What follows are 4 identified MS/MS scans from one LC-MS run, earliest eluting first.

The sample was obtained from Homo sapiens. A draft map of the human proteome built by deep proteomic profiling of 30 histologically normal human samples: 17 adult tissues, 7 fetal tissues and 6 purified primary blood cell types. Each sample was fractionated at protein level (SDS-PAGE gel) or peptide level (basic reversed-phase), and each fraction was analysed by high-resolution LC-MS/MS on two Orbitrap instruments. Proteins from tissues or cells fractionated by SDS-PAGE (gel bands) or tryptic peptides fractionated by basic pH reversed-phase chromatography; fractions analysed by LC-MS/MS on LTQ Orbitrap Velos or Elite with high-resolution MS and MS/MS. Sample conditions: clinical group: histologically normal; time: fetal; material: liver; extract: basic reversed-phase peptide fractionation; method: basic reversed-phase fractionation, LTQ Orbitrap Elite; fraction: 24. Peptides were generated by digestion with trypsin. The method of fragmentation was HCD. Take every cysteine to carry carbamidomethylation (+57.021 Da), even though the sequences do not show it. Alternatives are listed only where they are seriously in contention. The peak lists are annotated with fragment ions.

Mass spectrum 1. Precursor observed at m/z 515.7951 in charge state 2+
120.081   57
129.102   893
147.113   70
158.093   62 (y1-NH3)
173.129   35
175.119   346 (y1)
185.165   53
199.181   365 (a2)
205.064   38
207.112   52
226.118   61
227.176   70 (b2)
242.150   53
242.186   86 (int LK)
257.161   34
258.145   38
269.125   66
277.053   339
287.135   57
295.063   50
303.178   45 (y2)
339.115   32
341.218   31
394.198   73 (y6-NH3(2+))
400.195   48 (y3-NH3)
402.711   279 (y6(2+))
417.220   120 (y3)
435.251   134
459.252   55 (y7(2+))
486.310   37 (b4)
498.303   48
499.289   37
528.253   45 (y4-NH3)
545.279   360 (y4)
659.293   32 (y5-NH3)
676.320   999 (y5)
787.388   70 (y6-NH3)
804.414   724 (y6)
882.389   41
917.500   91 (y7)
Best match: LLKMQNQR (very strong)
PTMs: none; Molecular formula: C43H79N15O12S; Explained intensity: 64%; Protein's organism: Homo sapiens; Neutral mass: 1029.576 Da

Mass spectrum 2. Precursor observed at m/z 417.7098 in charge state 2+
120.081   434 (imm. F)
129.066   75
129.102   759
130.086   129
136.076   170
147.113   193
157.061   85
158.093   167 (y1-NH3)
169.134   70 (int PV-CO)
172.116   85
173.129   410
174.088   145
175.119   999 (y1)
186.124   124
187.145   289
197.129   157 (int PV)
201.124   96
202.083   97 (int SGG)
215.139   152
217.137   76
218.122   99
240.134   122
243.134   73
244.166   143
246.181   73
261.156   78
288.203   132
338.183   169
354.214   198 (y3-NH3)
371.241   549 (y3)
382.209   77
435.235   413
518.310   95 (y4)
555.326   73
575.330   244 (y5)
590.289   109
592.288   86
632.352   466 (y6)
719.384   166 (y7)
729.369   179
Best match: N(+0.98)SGGFPVR (very strong)
PTMs: deamidation on N1; Molecular formula: C36H55N11O12; Explained intensity: 44%; Protein's organism: Homo sapiens; Neutral mass: 833.405 Da

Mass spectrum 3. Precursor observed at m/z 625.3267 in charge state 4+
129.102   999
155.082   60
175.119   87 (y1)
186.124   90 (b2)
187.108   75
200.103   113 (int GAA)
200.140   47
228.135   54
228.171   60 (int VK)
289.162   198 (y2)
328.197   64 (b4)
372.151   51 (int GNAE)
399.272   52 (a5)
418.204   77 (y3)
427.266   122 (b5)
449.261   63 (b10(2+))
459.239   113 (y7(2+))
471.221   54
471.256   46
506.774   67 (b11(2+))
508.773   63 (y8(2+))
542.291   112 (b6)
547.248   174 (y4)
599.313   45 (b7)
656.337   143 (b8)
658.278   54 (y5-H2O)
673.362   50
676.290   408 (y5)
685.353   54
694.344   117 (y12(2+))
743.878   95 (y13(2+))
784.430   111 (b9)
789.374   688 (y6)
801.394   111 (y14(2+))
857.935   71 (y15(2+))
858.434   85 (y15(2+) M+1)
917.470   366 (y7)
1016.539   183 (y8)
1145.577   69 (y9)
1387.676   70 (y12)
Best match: KGAAVDGGKLDVGNAEVKLEEENR (very strong)
PTMs: none; Molecular formula: C104H176N32O39; Explained intensity: 74%; Protein's organism: Homo sapiens; Neutral mass: 2497.278 Da

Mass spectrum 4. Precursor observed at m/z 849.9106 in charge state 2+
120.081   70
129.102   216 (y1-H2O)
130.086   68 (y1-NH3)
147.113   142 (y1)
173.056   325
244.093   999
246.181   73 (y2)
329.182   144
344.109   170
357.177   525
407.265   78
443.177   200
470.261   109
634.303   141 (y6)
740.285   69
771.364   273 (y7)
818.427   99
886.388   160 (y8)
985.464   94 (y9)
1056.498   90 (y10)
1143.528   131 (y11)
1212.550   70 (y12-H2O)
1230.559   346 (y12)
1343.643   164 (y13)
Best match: (+42.01)-EALLSSAVDHGSDEVK (very strong)
PTMs: acetylation on the N-terminus; Molecular formula: C71H115N19O29; Explained intensity: 41%; Protein's organism: Homo sapiens; Neutral mass: 1697.807 Da